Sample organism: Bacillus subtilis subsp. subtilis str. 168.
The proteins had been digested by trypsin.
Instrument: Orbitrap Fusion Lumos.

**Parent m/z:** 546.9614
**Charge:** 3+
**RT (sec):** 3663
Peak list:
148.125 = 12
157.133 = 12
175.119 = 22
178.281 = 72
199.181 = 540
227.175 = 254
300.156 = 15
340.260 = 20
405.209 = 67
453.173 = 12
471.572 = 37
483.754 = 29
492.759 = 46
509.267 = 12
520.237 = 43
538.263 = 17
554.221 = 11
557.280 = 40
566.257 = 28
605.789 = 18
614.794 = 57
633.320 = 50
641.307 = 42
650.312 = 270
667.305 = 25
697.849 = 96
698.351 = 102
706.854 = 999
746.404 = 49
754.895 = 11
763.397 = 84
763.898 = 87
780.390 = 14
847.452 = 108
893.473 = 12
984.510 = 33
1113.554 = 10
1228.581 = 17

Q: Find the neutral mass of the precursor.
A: 1637.862 Da; that is (m/z − 1.00728) times 3.

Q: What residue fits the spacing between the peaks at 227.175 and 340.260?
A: The two peaks differ by 113.085; this matches leucine or isoleucine (L/I), residue mass 113.084.

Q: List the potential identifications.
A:
1. LIIADEHTLLDTER (confidence 99%)

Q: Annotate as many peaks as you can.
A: 175.119 [y1+], 199.181 [a2+], 227.175 [b2+], 300.156 [IAD internal], 340.260 [b3+], 405.209 [y3+], 453.173 [ADEH internal], 471.572 [y12+++], 483.754 [y8-H2O++], 492.759 [y8++], 509.267 [y13+++], 520.237 [y4+], 557.280 [y9++], 605.789 [y10-H2O++], 614.794 [y10++], 633.320 [y5+], 641.307 [y11-H2O++], 650.312 [y11++], 697.849 [y12-H2O++], 698.351 [y12-H2O++ iso1], 706.854 [y12++], 746.404 [y6+], 763.397 [y13++], 763.898 [y13++ iso1], 847.452 [y7+], 893.473 [b8+], 984.510 [y8+], 1113.554 [y9+], 1228.581 [y10+]